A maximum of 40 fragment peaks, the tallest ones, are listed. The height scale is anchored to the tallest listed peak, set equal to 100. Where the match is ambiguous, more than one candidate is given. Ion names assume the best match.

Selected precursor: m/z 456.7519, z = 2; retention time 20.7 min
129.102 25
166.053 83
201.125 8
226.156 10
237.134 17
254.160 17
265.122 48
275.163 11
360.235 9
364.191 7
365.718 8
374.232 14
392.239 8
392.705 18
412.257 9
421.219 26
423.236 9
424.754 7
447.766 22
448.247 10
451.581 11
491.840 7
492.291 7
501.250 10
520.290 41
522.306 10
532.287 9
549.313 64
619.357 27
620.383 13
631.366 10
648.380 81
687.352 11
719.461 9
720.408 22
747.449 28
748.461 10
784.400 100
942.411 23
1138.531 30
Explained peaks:
- y1 +M[Oxidation], 166.053
- y2 +V, 265.122
- y3 +V, 364.191
- y4 +H, 501.250
- y6 +SV, 687.352
- y7 +P, 784.400
- y7 2+, 392.705
- b2 +KP, 226.156
- b4 +SV, 412.257
- b5 +H, 549.313
- b5 2+, 275.163
- b6 +V, 648.380
- b7 +V, 747.449
- b7 2+, 374.232
- y2-CH4SO, 201.125
- y7-CH4SO, 720.408
- b5-NH3, 532.287
- b6-NH3, 631.366
- b7-NH3 2+, 365.718
- a7, 719.461
- p-CH4SO 2+, 424.754
- p-NH3 2+, 448.247
- int. VH, 237.134
- int. PSVH, 421.219
- int. SVHV, 423.236
- int. PSVHV, 520.290
- int. PSVHVV, 619.357
Best match: KPSVHVVM[Oxidation]
Match confidence: very strong
PTMs: oxidation on M8
Error: -0.7 ppm
Cleavages seen: 6 of 7
Protein match: tRNA (guanine(37)-N(1))-methyltransferase (TRMT5, Q32P41)
Position in protein: 379-386
Species: Homo sapiens
Observed mass: 911.489 Da
Order not shown by the fragments: S3-V4

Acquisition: The biological source of the sample is Homo sapiens. The sample: strain: C1R.B*07:02; material: B-lymphoblastoid cells; genotype: transfected with HLA-B*07:02; treatment: uninfected; extract: HLA class I peptides immunopurified with W6/32 antibody; fraction: pool 3. These are peptides measured without any protease digest. Instrument = Q Exactive.